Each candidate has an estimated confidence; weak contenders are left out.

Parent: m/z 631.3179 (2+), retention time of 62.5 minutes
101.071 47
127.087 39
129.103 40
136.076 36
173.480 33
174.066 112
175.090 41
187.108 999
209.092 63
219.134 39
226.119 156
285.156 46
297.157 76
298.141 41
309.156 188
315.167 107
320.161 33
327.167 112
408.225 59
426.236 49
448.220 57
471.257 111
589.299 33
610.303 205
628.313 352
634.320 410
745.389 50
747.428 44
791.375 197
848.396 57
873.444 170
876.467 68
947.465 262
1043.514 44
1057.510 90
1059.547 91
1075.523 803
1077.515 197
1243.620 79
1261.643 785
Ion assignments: 187.108 (y2), 315.167 (y3), 471.257 (y5), 634.320 (y6), 1059.547 (y10), 628.313 (b6), 791.375 (b7), 848.396 (b8), 947.465 (b9), 1075.523 (b10), 297.157 (y3-H2O), 298.141 (y3-NH3), 610.303 (b6-H2O), 1057.510 (b10-H2O), 175.090 (a2), 226.119 (int. PQ), 285.156 (int. GVQ), 309.156 (int. PQT-H2O), 320.161 (int. VYG), 327.167 (int. PQT), 426.236 (int. PQTV), 448.220 (int. YGVQ), 589.299 (int. PQTVY), 101.071 (Q immonium), 136.076 (Y immonium)
Assignment: AMPQTVYGVQPA
Estimated confidence: firm, 99%
Also possible: none found
Molecular formula: C56H88N14O17S | Calculated monoisotopic mass: 1260.6173 Da | Bond coverage: 6 of 11 | Protein: Stromal membrane-associated protein 2 (SMAP2, Q8WU79) | Residues: 368-379 | Order not fixed by the main ion series: A1-M2, P3-V6, P11-A12

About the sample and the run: Material from Homo sapiens was analysed. Experimental condition: run type: fraction series; strain: SK-N-MC expressing HLA-A*02:01; material: cells; health: Ewing sarcoma; treatment: untreated; extract: HLA class I peptides (bb7.2 immunoprecipitation); fraction: 6. Data were acquired on peptides that had not been treated with a protease. Note that the instrument was Orbitrap Fusion.